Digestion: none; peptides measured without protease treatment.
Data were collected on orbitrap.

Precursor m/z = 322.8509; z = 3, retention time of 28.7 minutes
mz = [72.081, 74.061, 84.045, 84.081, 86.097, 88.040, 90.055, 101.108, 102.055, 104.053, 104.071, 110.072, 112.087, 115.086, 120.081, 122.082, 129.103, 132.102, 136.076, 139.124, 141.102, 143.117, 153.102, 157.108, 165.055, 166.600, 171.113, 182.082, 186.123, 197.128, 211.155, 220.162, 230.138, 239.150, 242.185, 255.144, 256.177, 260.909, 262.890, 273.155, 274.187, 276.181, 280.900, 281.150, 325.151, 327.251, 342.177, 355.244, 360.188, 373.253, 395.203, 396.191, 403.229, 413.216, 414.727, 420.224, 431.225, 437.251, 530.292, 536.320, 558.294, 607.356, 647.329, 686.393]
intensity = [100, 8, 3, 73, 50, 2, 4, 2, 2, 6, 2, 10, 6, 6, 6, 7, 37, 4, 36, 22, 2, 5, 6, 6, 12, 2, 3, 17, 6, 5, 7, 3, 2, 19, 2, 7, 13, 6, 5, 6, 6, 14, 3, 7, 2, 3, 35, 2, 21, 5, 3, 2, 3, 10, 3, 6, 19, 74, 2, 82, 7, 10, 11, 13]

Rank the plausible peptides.
KGSSAVRVY 0.99

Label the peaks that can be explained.
  182.08 y1
  281.15 y2
  437.25 y3
  536.32 y4
  607.36 y5
  186.12 b2
  273.16 b3
  360.19 b4
  431.23 b5
  530.29 b6
  686.39 b7
  420.22 y3-17
  255.14 b3-18
  342.18 b4-18
  413.22 b5-18
  101.11 a1
  403.23 a5
  143.12 int(AV-28)
  171.11 int(AV)
  256.18 int(VR)
  355.24 int(VRV)
  72.08 immonium V
  84.08 immonium K-17
  112.09 immonium R-17
  136.08 immonium Y